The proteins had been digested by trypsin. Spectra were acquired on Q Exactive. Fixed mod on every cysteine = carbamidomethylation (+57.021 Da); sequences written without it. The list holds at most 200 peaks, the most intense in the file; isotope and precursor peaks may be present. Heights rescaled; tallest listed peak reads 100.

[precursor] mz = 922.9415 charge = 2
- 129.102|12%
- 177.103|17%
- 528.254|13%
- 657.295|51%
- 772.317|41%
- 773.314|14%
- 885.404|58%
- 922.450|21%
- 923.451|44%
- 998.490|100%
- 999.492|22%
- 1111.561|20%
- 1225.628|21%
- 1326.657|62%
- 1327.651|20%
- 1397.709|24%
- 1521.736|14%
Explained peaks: [(528.25, "y4+"), (657.30, "y5+ +E"), (772.32, "y6+ +D"), (885.40, "y7+ +L"), (998.49, "y8+ +I"), (1111.56, "y9+ +I"), (1225.63, "y10+ +N"), (1326.66, "y11+ +T"), (1397.71, "y12+ +A"), (177.10, "a2+"), (773.31, "y6+ iso1"), (999.49, "y8+ iso1"), (1327.65, "y11+ iso1")]
Possible peptides: {"GFDQATNIILDESHER": "99%"}
Elemental formula: C78H121N23O29
Precursor error: -0.9 ppm
Share of listed intensity explained: 84%
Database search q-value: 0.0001
Order not shown by the fragments: G1-Q4, S13-R16